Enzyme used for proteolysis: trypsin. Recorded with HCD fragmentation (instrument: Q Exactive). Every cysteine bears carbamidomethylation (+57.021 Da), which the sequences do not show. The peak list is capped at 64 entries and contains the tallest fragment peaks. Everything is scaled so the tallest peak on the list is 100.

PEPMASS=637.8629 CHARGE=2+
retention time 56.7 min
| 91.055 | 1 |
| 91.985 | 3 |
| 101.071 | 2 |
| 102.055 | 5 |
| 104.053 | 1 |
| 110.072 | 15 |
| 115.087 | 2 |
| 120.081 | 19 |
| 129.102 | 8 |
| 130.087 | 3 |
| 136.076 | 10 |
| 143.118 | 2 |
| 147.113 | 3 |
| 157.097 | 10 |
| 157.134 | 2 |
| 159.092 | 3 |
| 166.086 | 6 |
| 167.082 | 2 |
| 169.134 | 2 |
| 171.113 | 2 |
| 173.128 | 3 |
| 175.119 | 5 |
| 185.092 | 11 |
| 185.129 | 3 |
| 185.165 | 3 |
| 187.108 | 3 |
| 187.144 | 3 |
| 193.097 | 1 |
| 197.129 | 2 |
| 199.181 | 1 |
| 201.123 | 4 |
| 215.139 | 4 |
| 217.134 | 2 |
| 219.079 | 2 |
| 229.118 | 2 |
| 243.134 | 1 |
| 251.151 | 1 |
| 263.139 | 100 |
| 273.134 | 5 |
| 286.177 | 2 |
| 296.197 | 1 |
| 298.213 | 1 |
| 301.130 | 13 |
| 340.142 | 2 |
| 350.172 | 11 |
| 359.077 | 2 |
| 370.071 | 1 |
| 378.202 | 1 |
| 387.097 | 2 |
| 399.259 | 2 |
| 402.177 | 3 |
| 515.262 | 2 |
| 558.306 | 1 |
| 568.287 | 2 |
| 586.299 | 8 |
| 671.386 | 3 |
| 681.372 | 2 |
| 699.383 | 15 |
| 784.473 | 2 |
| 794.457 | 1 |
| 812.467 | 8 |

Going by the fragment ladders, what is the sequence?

Precursor m/z = 637.8629, charge = 2+, neutral mass = 1273.711 Da.

Starting from water plus a proton (19.018), the y series reads from the C-terminus:
y1 166.086: +147.068 = F
y2 263.139: +97.053 = P
y3 350.172: +87.033 = S
Subtracting the last y ion from MH+: 924.55 = a gap that this step does not resolve

From a start of one proton (1.007), the b ions read from the N-terminal end:
b2 301.130: +300.123 = possibly H + Y, or N + W
b3 402.177: +101.047 = T
b4 515.262: +113.085 = L/I
b5 586.299: +71.037 = A
b6 699.383: +113.084 = L/I
b7 812.467: +113.084 = L/I

Joining the ladders at b 812.467 and y 350.172: 113.09 = L/I

Result: [300.123]TLALLLSPF, incomplete where a mass is shown. L = Leu or Ile.

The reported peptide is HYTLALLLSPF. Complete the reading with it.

HY weighs 300.122, for the gap of 300.123.
The peptide's calculated mass is 1273.707 Da.

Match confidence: confident
Fragment annotation: y1 (166.086) | y2 (263.139) | y3 (350.172) | b2 (301.130) | b3 (402.177) | b4 (515.262) | b5 (586.299) | b6 (699.383) | b7 (812.467) | b5-H2O (568.287) | b6-H2O (681.372) | b7-H2O (794.457) | a2 (273.134) | a5 (558.306) | a6 (671.386) | a7 (784.473) | internal SP-CO (157.097) | internal LA-CO (157.134) | internal SP-H2O (167.082) | internal LS-CO (173.128) | internal SP (185.092) | internal LA (185.129) | internal TL-CO (187.144) | internal TL-H2O (197.129) | internal LS (201.123) | internal TL (215.139) | internal TLA (286.177) | internal LAL (298.213) | internal YTL (378.202) | internal TLAL (399.259) | H immonium (110.072) | F immonium (120.081) | Y immonium (136.076)